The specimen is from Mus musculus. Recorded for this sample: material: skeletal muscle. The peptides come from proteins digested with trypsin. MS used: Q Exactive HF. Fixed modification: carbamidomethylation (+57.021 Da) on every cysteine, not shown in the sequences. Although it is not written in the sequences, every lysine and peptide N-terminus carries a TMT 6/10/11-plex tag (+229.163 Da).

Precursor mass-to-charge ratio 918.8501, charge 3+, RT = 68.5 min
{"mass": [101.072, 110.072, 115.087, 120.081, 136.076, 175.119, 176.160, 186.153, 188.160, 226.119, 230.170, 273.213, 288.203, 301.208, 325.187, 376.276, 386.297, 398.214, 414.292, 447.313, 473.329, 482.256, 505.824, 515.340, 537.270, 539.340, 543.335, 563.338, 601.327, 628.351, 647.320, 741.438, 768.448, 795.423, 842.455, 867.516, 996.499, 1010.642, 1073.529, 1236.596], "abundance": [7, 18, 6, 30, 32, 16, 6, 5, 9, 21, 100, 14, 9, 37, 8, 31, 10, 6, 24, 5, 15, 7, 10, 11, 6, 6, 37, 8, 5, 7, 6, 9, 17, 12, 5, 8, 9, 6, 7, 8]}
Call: AIEPQVVGFSGLSDDKNYK
Estimated probability: 0.99
Formula: C116[13C]12H203N26[15N]3O37 | Monoisotopic mass: 2753.5208 Da | Precursor error: +2.8 ppm | Explained intensity: 70% | Bonds covered: 9 of 18 | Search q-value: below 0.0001 | From protein: BAG family molecular chaperone regulator 5 (Bag5, Q8CI32) | Residues: 22-40 | Organism: Mus musculus
Peak identities: [(376.276, "y1"), (539.340, "y2"), (1010.642, "y4"), (505.824, "y4 2+"), (563.338, "y5 2+"), (301.208, "b1"), (414.292, "b2"), (543.335, "b3"), (768.448, "b5"), (867.516, "b6"), (273.213, "a1"), (386.297, "a2"), (515.340, "a3"), (226.119, "internal-PQ"), (325.187, "internal-PQV"), (101.072, "immonium Q"), (120.081, "immonium F"), (136.076, "immonium Y"), (230.170, "whole tag")]